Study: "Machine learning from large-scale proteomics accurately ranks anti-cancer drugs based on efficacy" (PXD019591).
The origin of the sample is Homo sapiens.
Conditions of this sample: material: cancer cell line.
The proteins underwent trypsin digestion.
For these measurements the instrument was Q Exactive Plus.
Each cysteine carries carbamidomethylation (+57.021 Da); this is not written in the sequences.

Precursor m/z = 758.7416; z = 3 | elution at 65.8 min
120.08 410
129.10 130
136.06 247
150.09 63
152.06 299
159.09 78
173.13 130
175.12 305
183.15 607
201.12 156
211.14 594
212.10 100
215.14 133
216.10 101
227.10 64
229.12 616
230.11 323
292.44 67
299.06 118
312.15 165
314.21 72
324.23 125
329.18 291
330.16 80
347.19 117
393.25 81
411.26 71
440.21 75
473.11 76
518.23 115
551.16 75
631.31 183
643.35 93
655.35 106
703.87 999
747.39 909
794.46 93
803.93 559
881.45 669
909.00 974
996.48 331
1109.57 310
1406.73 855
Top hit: LDTQPILSPSILDHLINNDR (near certain, 99%)
Molecular formula: C99H164N28O33
Calculated mass: 2273.2016 Da
Share of listed intensity explained: 77%
Backbone bonds with an ion: 13 of 19
From protein: Nonsense-mediated mRNA decay factor SMG9 (SMG9, Q9H0W8)
Position in protein: 268-287
Organism: Homo sapiens
Precursor neutral mass: 2273.203 Da
Termini: one end was not made by the enzyme
Explained peaks:
120.08 410 ?
129.10 130 ?
136.06 247 ?
150.09 63 ?
152.06 299 ?
159.09 78 ?
173.13 130 ?
175.12 305 y_1+
183.15 607 internal PI-CO
201.12 156 a_2+
211.14 594 internal PI
212.10 100 internal TQ-H2O
215.14 133 ?
216.10 101 ?
227.10 64 ?
229.12 616 b_2+
230.11 323 internal TQ
292.44 67 ?
299.06 118 ?
312.15 165 b_3-H2O+
314.21 72 ?
324.23 125 internal PIL
329.18 291 ?
330.16 80 b_3+
347.19 117 ?
393.25 81 ?
411.26 71 internal PILS
440.21 75 b_4-H2O+
473.11 76 ?
518.23 115 y_4+
551.16 75 ?
631.31 183 y_5+
643.35 93 ?
655.35 106 y_11++
703.87 999 y_12++
747.39 909 y_13++
794.46 93 ?
803.93 559 y_14++
881.45 669 y_7+
909.00 974 y_16++
996.48 331 y_8+
1109.57 310 y_9+
1406.73 855 y_12+